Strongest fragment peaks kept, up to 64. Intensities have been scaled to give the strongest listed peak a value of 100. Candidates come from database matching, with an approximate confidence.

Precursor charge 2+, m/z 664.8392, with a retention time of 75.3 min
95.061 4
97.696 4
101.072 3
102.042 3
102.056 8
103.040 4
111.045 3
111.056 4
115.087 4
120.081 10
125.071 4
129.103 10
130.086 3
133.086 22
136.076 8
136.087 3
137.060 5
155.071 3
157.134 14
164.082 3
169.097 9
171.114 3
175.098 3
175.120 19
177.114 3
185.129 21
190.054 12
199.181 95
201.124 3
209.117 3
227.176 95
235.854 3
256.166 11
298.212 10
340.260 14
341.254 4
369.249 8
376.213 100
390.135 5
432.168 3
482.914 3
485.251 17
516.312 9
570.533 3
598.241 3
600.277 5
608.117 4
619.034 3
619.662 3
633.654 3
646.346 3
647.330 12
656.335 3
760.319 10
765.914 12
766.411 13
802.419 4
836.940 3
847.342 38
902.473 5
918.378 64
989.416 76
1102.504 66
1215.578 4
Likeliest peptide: ILLAASC[+57.0215]DYFR
Assignment confidence: 99%
Formula: C60H93N15O17S; Share of listed intensity explained: 64%; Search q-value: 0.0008; Residues whose order the peaks leave open: Y9-F10
Peak labels: 175.120 y1; 485.251 y3; 600.277 y4; 760.319 y5; 847.342 y6; 918.378 y7; 989.416 y8; 1102.504 y9; 1215.578 y10; 227.176 b2; 340.260 b3; 199.181 a2; 157.134 internal LA-CO; 185.129 internal LA; 256.166 internal LAA; 298.212 internal LLA; 369.249 internal LLAA; 120.081 immonium F; 136.076 immonium Y

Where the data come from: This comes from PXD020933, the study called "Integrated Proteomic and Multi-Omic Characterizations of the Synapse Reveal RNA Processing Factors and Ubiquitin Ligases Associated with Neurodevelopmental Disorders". The study's record names Homo sapiens and Mus musculus. Sample conditions: material: cortex; genotype: wild type; treatment: immunoprecipitation with anti-CUL3; time: adult; extract: immunoprecipitate. The protein sample was treated with trypsin for digestion. Mass spectrometer: Q Exactive. Fragmentation method: HCD.